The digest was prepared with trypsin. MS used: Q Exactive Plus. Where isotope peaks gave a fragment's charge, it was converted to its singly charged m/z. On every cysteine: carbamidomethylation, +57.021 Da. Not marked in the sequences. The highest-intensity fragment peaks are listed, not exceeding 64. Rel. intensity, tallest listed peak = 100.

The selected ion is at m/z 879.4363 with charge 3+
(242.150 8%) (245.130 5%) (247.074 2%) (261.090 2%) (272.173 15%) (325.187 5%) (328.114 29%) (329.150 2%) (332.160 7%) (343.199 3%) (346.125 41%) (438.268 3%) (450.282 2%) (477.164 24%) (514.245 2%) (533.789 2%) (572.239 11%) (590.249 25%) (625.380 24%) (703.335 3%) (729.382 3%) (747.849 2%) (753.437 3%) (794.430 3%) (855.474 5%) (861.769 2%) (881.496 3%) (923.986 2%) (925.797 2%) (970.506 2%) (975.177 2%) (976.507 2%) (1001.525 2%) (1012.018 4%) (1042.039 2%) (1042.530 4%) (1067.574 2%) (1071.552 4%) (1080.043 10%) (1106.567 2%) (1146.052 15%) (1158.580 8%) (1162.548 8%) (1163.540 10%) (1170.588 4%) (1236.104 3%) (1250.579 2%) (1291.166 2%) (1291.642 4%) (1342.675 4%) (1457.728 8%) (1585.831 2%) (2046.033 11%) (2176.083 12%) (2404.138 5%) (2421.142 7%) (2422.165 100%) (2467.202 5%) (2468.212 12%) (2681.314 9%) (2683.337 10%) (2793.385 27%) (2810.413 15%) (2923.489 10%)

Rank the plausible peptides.
TIMDESNFIKGEISTDYLERFK
Confidence: near certain
Runners-up: none in contention

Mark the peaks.
- 245.130: internal IM
- 247.074: internal MD
- 450.282: y3
- 572.239: b5-H2O
- 590.249: b5
- 855.474: y6
- 970.506: y7
- 1071.552: y8
- 1080.043: y18-NH3++
- 1146.052: y19++
- 1158.580: y9
- 1162.548: b10-NH3
- 1163.540: b20-NH3++
- 1457.728: y12
- 1585.831: y13
- 2176.083: y18
- 2404.138: y20-H2O
- 2422.165: y20

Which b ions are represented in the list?
b5.